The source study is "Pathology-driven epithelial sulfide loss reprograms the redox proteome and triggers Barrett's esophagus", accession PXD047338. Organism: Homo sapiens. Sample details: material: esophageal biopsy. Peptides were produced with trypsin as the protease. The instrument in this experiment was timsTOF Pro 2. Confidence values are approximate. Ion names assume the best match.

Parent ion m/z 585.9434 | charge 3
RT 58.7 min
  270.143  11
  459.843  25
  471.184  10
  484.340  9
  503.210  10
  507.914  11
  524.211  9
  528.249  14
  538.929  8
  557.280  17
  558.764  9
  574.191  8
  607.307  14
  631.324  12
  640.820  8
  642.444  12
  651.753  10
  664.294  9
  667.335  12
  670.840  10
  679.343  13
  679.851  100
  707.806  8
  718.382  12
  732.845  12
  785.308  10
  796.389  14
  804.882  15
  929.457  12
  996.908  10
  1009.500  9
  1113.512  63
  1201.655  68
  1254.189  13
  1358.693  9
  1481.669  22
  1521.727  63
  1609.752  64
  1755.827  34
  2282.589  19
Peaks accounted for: y9 = 929.457; y12++ +GFK = 631.324; y13 +P = 1358.693; y13++ = 679.851; y14 +M[Dioxidation] = 1521.727; y14+++ = 507.914; y15++ +S = 804.882; y13-H2O++ = 670.840; parent = 1755.827
Proposed sequence: FSM[Dioxidation]PGFKGEGPEVDVK
Confidence: 40%
Other possibilities: something else 60%
Precursor neutral mass: 1754.808 Da